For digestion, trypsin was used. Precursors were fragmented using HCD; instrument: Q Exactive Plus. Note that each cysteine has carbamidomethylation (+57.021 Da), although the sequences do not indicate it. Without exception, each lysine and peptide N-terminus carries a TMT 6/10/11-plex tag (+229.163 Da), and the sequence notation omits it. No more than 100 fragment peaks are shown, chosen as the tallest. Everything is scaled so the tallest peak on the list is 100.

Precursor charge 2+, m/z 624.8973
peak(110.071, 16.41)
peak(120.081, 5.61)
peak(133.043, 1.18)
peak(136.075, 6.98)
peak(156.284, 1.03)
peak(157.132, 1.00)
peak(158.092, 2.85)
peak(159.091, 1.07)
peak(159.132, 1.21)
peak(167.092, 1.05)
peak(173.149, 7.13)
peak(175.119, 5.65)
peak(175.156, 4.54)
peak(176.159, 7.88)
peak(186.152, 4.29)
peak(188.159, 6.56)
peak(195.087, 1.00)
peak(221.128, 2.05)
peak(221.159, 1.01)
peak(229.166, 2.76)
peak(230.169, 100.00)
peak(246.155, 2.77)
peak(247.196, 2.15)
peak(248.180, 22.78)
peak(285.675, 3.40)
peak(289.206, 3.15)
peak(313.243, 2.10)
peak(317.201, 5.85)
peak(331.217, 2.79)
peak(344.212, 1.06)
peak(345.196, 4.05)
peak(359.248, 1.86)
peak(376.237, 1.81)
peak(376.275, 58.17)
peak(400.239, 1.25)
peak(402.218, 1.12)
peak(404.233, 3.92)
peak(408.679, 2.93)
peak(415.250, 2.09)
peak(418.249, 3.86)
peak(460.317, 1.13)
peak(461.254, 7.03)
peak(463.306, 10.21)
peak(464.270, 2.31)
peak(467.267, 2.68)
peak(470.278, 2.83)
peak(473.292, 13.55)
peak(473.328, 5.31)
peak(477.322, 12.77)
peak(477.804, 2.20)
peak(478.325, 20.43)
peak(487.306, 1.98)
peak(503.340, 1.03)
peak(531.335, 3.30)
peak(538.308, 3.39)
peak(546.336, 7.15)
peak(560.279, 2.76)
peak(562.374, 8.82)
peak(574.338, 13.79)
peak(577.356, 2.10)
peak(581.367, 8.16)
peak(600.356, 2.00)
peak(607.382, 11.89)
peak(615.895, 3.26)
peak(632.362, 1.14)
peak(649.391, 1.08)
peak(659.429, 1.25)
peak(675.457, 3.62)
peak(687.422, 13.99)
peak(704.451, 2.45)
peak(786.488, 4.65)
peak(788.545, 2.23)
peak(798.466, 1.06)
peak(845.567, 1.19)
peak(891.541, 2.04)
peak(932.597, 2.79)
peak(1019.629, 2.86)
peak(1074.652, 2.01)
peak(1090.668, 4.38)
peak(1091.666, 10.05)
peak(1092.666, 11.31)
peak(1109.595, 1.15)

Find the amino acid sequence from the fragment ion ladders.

Converting the precursor at m/z 624.8973 (2+) to neutral mass gives 1247.780 Da.

y series, C-terminal end first, starting from the mass of water plus a proton (19.018):
y1 376.275: +357.257 = K(+229.16)
y2 463.306: +87.031 = S
y3 562.374: +99.068 = V
y4 675.457: +113.083 = L/I
y5 788.545: +113.088 = L/I
y6 845.567: +57.022 = G
y7 932.597: +87.030 = S
The gap from the last y ion to the whole peptide (MH+) is 316.19, which corresponds to S with the terminal +229.16

b series, read from the N-terminus, beginning at a proton (1.007):
b1 317.201: +316.194 = S with the terminal +229.16
b2 404.233: +87.032 = S
b3 461.254: +57.021 = G
b4 574.338: +113.084 = L/I
b5 687.422: +113.084 = L/I
b6 786.488: +99.066 = V
MH+ minus water minus the last b ion: 444.29 = a gap that may be K(+229.16) + S (this step gives no order)

With a calculated mass of 1247.785 Da, SSGLIVSK is the matched peptide. The ladders do not distinguish L from I.

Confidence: high, 99%
Identified fragments: 230.169 (whole tag), 289.206 (a1), 317.201 (b1), 359.248 (y1-17), 376.237 (a2), 376.275 (y1), 404.233 (b2), 461.254 (b3), 463.306 (y2), 562.374 (y3), 574.338 (b4), 615.895 (precursor-18^2+), 659.429 (a5), 675.457 (y4), 687.422 (b5), 786.488 (b6), 788.545 (y5), 845.567 (y6), 932.597 (y7)